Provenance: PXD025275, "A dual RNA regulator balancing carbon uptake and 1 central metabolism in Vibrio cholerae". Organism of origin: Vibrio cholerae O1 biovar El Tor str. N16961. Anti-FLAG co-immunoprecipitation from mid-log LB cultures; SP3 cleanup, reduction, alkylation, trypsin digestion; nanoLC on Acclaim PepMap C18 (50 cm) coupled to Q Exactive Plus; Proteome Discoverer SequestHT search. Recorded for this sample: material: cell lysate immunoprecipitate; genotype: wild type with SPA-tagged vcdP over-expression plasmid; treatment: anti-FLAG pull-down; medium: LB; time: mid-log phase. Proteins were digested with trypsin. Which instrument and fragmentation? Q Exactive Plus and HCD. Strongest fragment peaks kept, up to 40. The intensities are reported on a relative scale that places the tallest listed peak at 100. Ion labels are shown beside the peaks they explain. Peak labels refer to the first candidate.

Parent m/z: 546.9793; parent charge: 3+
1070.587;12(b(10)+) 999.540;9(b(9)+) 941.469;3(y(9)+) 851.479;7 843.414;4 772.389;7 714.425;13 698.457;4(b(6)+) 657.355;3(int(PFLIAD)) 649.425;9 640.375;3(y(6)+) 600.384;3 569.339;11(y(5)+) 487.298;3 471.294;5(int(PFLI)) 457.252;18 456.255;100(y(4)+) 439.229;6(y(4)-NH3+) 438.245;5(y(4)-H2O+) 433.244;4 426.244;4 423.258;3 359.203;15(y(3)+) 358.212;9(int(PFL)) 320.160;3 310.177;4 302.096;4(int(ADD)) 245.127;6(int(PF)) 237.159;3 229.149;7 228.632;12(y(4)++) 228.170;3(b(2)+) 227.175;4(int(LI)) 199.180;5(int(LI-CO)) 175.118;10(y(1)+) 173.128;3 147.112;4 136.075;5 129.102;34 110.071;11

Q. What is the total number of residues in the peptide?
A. Residue count: 15.

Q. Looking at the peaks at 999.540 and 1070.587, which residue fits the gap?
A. The spacing of 71.047 matches alanine (A), whose residue mass is 71.037.

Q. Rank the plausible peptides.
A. VKPFLIADDALPPSR
P(correct): 99%

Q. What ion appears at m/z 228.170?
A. mz=228.170; ion=b(2)+; description=the first 2 residues (VK), charge 1+

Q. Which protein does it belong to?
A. Succinate dehydrogenase iron-sulfur subunit (VC_2088, Q9KQB2), residues 115 to 129.